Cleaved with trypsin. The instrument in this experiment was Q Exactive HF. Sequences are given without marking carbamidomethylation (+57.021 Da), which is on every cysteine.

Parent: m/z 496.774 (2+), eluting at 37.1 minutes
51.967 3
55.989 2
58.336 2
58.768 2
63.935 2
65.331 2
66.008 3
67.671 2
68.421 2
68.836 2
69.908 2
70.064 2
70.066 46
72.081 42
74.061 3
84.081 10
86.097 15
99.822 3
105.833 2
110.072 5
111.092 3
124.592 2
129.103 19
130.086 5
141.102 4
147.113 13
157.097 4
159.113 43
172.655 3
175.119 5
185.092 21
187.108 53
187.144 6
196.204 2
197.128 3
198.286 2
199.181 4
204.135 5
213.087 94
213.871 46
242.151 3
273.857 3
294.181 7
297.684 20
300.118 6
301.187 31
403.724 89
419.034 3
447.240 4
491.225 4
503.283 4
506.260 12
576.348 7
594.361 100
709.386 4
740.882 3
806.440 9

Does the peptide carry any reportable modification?
The answer is no.

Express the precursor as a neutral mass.
991.533 Da, from (m/z − 1.00728) × 2.

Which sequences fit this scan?
VSPDPPVPGK (almost certain)

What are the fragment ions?
70.066 -> imm. P, 72.081 -> imm. V, 84.081 -> imm. K-NH3, 129.103 -> y1-H2O, 130.086 -> y1-NH3, 147.113 -> y1, 157.097 -> int(SP-CO), 159.113 -> a2, 185.092 -> int(SP), 187.108 -> b2, 197.128 -> int(PV), 204.135 -> y2, 213.087 -> int(PD), 294.181 -> int(PPV), 297.684 -> y6(2+), 300.118 -> int(SPD), 301.187 -> y3, 403.724 -> y8(2+), 447.240 -> y9(2+), 506.260 -> int(PDPPV), 594.361 -> y6, 709.386 -> y7, 806.440 -> y8

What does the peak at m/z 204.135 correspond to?
That's y2 at m/z 204.135, in other words the last 2 residues (GK), charge 1+.